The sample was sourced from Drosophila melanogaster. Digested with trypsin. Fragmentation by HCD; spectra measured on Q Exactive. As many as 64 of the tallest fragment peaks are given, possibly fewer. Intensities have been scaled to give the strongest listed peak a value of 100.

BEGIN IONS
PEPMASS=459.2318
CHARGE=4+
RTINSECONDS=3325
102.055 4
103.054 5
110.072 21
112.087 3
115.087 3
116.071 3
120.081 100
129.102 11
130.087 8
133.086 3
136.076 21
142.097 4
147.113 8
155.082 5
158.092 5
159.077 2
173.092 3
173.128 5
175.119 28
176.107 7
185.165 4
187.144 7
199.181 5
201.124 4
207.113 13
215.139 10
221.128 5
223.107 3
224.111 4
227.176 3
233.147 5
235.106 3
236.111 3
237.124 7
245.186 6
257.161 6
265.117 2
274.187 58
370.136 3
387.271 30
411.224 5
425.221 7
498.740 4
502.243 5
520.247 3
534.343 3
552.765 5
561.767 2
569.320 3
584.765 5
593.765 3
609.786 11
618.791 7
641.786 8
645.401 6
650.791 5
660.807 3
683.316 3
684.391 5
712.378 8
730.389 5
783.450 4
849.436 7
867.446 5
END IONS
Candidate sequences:
- EAYRPIHM[+15.9949]GDNFIVR [99%]
PTMs: oxidation on M8
Formula: C81H124N24O23S
Explained intensity: 66%
Cleavages seen: 8 of 14
Observed mass: 1832.898 Da
Peak assignments: 102.06: a1; 110.07: Imm-H; 112.09: Imm-R-NH3; 120.08: Imm-F; 136.08: Imm-Y; 158.09: y1-NH3; 173.09: a2; 175.12: y1; 207.11: AY-CO internal; 235.11: AY internal; 257.16: y2-NH3; 274.19: y2; 387.27: y3; 425.22: b7-H2O++; 498.74: b8-H2O++; 502.24: b4-H2O; 520.25: b4; 534.34: y4; 552.77: y9++; 584.77: b10-H2O++; 593.77: b10++; 641.79: b11-H2O++; 650.79: b11++; 712.38: b6-H2O; 730.39: b6; 849.44: b7-H2O; 867.45: b7